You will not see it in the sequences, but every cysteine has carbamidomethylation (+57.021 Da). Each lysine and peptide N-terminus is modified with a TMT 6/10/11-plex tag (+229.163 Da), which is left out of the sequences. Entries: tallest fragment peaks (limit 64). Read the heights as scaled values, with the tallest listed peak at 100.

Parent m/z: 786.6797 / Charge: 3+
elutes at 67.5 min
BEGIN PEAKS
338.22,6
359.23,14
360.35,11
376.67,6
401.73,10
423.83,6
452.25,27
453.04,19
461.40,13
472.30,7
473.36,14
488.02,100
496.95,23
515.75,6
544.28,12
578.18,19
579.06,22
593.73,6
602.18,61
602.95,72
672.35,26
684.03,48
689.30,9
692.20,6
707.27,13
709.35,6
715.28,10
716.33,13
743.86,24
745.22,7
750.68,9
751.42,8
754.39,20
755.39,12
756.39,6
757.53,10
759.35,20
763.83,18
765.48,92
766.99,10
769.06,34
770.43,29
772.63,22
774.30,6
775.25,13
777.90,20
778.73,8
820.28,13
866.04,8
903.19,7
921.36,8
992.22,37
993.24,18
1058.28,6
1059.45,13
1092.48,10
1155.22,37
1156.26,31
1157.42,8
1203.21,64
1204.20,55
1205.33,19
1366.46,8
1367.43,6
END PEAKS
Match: ESCTITAYPCDSYQDYR - 0.99
Mods: only the fixed ones
Elemental formula: C97[13C]4H149N24[15N]O36S2
Monoisotopic mass: 2357.0143 Da
Bond coverage: 6 of 16
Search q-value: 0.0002
Source protein: Lipase member H (LIPH, Q8WWY8)
Position in protein: 261-277
Measured neutral mass: 2357.017 Da
Order not fixed by the main ion series: E1-I5, P9-S12, Y13-Y16
Assignments:
743.86  y5
1203.21  y9
602.18  y9^2
1366.46  y10 +Y
684.03  y10^2
820.28  b5
921.36  b6 +T
992.22  b7 +A
1155.22  b8 +Y
1092.48  b16^2
903.19  b6-18
578.18  b8^2 or a3
707.27  b4 or b10^2
993.24  b7+i
1156.26  b8+i
1204.20  y9+i
1367.43  y10+i

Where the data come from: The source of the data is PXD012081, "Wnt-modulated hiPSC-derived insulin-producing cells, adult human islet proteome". The material is from Homo sapiens. The enzyme used for digestion was trypsin. Acquired on Orbitrap Fusion with CID. Expect fragment mass errors of up to 0.5 m/z.